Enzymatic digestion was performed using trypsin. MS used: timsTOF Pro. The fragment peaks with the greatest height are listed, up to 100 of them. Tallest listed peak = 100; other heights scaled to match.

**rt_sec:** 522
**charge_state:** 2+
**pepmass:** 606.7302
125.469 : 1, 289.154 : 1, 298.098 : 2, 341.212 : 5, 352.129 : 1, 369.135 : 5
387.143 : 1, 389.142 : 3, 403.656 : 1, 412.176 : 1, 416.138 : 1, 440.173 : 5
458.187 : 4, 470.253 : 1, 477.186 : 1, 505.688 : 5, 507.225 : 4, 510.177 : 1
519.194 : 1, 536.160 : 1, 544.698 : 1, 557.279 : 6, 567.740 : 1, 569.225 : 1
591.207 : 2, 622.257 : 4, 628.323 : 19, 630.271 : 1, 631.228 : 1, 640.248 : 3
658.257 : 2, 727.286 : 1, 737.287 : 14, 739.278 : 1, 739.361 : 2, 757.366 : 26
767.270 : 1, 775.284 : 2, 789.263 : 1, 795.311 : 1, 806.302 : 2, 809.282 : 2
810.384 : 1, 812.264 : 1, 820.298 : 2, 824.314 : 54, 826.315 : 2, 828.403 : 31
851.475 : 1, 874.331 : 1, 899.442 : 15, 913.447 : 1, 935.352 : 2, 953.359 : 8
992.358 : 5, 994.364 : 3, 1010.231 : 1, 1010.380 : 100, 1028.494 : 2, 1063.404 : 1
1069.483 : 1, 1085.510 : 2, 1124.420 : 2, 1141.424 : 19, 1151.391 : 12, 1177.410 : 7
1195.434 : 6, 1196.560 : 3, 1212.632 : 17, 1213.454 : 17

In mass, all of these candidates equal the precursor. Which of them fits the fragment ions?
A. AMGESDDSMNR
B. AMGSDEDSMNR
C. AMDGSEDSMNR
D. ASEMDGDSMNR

A, i.e. AMGESDDSMNR. Tally of matched b and y ions: 11 for A, 8 for B, 6 for C and 4 for D.

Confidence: 0.99
Identified fragments:
mz,ion
389.142,b4+
403.656,y7-H2O++
477.186,y8++
505.688,y9++
507.225,y4+
591.207,b6+
622.257,y5+
737.287,y6+
806.302,y7-H2O+
824.314,y7+
935.352,y8-H2O+
953.359,y8+
992.358,y9-H2O+
1010.380,y9+
1141.424,y10+